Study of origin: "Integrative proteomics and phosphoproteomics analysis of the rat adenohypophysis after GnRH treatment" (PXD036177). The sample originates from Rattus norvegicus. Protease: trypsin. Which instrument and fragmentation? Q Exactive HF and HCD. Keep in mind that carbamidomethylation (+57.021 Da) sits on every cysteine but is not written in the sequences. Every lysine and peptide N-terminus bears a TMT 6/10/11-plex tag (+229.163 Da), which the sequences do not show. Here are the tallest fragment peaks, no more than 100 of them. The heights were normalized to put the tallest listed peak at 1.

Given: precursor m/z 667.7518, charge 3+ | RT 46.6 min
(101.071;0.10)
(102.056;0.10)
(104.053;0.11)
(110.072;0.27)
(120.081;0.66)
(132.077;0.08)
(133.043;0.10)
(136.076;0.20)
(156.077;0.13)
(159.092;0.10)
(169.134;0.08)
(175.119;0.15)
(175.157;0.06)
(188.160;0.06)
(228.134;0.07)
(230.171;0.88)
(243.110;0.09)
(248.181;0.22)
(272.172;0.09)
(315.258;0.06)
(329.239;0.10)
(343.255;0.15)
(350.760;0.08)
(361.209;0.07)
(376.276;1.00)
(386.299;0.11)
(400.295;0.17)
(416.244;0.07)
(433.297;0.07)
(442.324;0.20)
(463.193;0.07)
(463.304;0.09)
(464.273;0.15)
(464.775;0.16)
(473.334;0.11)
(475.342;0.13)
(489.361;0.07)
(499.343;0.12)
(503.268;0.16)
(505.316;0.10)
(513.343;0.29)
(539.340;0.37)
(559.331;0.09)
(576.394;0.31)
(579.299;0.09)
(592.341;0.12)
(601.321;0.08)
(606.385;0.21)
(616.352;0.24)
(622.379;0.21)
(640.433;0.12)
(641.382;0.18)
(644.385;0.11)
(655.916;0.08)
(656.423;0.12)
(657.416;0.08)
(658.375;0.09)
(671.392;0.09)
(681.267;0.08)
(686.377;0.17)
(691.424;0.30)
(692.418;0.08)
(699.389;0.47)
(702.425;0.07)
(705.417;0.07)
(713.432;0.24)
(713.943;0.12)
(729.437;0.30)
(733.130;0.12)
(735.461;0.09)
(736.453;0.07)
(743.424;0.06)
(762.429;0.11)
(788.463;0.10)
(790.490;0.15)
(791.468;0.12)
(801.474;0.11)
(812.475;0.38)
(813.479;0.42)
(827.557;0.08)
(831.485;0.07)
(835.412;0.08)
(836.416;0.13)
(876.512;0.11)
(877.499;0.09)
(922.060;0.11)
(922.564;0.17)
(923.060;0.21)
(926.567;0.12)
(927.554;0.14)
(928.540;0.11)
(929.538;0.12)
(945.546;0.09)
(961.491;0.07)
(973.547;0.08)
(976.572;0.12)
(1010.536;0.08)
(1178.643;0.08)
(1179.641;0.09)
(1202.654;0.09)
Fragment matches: 376.28 y1 +K | 475.34 y2 +V | 576.39 y3 +T | 691.42 y4 +D | 790.49 y5 +V | 976.57 y6 +W | 1202.65 y8 +PE | 343.26 b1 +L | 350.76 b2(2+) +K | 400.30 b3(2+) +V | 513.34 b5(2+) +PE | 606.39 b6(2+) +W | 655.92 b7(2+) +V | 713.43 b8(2+) +D | 813.48 b10(2+) +TV | 315.26 a1 | 102.06 E immonium | 159.09 W immonium | 230.17 tag ion
Proposed peptide: LKVPEWVDTVK
Match probability: 99%
Chemical formula: C86[13C]12H160N17[15N]3O23
Monoisotopic mass: 2000.2279 Da
Error: +2.8 ppm
Backbone bonds with an ion: 9 of 10
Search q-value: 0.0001
Observed mass: 2000.234 Da
Order not shown by the fragments: P4-E5